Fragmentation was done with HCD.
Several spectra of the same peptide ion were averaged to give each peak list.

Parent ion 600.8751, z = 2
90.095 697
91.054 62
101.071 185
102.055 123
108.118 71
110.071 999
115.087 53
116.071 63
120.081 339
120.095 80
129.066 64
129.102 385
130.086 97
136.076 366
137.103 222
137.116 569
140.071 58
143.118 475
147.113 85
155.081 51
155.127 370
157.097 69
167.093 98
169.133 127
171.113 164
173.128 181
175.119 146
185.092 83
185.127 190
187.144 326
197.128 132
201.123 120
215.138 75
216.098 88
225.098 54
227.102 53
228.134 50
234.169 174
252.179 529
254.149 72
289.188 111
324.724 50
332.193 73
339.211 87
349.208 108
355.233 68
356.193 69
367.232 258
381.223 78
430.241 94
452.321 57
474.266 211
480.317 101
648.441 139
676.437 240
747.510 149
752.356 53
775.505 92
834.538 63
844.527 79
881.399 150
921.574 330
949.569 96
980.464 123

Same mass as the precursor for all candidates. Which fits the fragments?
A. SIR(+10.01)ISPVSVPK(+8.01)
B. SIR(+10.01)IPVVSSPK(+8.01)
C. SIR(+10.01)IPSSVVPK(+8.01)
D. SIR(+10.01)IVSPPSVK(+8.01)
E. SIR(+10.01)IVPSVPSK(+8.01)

B: SIR(+10.01)IPVVSSPK(+8.01). Compare the matched b and y ions: 7 for A, 10 for B, 8 for C, 6 for D and 7 for E.

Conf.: near certain, 99%
Explained peaks:
y1	155.127
y2	252.179
y3	339.211
b2	201.123
b3	367.232
b4	480.317
b5++	289.188
b6	676.437
b7	775.505
b9	949.569
y1-H2O	137.116
y2-H2O	234.169
b8-H2O	844.527
a2	173.128
a4	452.321
a6	648.441
a7	747.510
a9	921.574